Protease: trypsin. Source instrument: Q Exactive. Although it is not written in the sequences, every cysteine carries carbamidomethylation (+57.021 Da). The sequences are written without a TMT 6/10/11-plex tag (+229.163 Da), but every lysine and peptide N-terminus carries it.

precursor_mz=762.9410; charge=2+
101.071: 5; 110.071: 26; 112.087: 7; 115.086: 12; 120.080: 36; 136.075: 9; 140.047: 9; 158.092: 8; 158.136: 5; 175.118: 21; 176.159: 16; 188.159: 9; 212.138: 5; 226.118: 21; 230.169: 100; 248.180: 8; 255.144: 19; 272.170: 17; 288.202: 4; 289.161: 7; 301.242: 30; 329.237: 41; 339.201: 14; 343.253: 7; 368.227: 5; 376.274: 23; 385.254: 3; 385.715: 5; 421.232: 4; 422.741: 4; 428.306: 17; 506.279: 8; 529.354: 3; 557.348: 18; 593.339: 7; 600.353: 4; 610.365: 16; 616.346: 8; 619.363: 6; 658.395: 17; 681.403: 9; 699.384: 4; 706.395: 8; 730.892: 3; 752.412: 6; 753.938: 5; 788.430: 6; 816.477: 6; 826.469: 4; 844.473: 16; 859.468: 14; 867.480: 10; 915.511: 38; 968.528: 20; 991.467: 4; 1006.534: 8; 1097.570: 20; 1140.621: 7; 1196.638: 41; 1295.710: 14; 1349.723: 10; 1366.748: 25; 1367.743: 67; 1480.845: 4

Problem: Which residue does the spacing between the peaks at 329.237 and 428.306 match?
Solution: For a gap of 99.069, the match is valine (V), with residue mass 99.068.

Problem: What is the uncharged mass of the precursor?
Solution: Applying (m/z − 1.00728) × 2 yields 1523.867 Da.

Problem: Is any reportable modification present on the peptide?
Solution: No modification to report.

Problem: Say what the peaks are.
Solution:
175.118,y1
272.170,y2
385.254,y3
610.365,y5
681.403,y6
867.480,y7
968.528,y8
1097.570,y9
1196.638,y10
329.237,b1
428.306,b2
557.348,b3
658.395,b4
844.473,b5
915.511,b6
1140.621,b8
158.092,y1-NH3
255.144,y2-NH3
368.227,y3-NH3
593.339,y5-NH3
826.469,b5-H2O
301.242,a1
529.354,a3
816.477,a5
753.938,p-H2O++
226.118,int(PQ)
339.201,int(PQL)
101.071,imm Q
112.087,imm R-NH3
230.169,whole tag

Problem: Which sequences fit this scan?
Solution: VVETWAPQLPR (prob. 0.99)

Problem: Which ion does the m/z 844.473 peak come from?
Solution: Ion: b5. m/z: 844.473. Corresponds to the first 5 residues (VVETW), charge 1+.

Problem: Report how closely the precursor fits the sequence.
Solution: Expected m/z 762.9404; deviation +0.7 ppm.